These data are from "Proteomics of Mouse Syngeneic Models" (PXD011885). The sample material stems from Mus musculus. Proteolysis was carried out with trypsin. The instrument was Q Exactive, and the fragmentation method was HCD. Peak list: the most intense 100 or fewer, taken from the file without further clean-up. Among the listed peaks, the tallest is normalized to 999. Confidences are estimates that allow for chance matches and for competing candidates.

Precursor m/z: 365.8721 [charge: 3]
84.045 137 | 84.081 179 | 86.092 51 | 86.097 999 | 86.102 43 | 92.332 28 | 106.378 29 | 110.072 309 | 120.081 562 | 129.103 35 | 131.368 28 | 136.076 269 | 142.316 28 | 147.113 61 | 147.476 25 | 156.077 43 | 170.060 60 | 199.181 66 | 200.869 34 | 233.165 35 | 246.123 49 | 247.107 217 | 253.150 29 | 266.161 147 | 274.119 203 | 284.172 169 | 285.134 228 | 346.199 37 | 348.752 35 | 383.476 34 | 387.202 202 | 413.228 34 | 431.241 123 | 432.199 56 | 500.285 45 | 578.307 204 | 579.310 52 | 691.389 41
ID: QYLLFFHK, probability 99%
Mods: none; Molecular formula: C56H78N12O11; Precursor mass error: +2.9 ppm; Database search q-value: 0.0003; Protein: Calcium uniporter protein, mitochondrial (Mcu, Q3UMR5); Residues the ladder does not order: Q1-L3
Peak identities: 147.113 is y1 | 284.172 is y2 | 431.241 is y3 | 578.307 is y4 | 691.389 is y5 | 346.199 is y5++ | 129.103 is y1-H2O | 266.161 is y2-H2O | 413.228 is y3-H2O | 274.119 is b2-H2O | 387.202 is b3-H2O | 500.285 is b4-H2O | 285.134 is int. FH | 432.199 is int. FFH | 84.045 is Q-NH3 immonium | 84.081 is K-NH3 immonium | 86.097 is L/I immonium | 110.072 is H immonium | 120.081 is F immonium | 136.076 is Y immonium | 579.310 is y4 isotope